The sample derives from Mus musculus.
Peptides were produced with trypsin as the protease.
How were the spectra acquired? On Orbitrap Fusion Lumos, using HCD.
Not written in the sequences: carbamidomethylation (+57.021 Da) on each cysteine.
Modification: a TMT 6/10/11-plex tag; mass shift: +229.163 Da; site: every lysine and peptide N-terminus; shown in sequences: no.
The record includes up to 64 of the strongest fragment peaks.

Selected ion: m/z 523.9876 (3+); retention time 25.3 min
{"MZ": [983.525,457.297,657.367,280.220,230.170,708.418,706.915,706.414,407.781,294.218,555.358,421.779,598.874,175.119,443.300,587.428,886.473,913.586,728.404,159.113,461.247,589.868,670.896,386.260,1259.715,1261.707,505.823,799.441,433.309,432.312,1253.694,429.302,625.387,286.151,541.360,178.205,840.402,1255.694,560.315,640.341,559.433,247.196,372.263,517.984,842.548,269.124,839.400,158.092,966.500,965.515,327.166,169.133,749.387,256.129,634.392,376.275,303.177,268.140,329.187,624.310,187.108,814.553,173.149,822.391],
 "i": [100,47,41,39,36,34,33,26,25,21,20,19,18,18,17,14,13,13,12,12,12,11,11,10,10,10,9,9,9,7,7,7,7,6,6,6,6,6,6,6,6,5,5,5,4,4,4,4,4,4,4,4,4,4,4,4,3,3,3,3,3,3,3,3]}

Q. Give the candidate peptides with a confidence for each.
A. KPSAAPVSAQR
Posterior probability: 0.99

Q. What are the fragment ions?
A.
983.525 y10
457.297 b5 2+
657.367 y6
230.170 tag ion
294.218 b1 2+
555.358 b7 2+
421.779 b4 2+
598.874 b8 2+
175.119 y1
587.428 b1
886.473 y9
913.586 b5
728.404 y7
159.113 int. VS-CO
461.247 y4
589.868 b8-H2O 2+
386.260 b3 2+
505.823 b6 2+
799.441 y8
625.387 b9-H2O 2+
286.151 y2-NH3
560.315 y5
640.341 y6-NH3
559.433 a1
517.984 p-H2O 3+
842.548 b4
158.092 y1-NH3
966.500 y10-NH3
965.515 y10-H2O
327.166 int. PSAA
256.129 int. PSA
634.392 b9 2+
303.177 y2
329.187 y6 2+
187.108 int. VS
814.553 a4

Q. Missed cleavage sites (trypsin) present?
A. None were missed.

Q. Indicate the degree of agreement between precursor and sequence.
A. We calculate m/z 523.9874, so the error is +0.4 ppm.

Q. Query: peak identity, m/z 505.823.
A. It is b6 2+ at m/z 505.823: the first 6 residues (KPSAAP), charge 2+.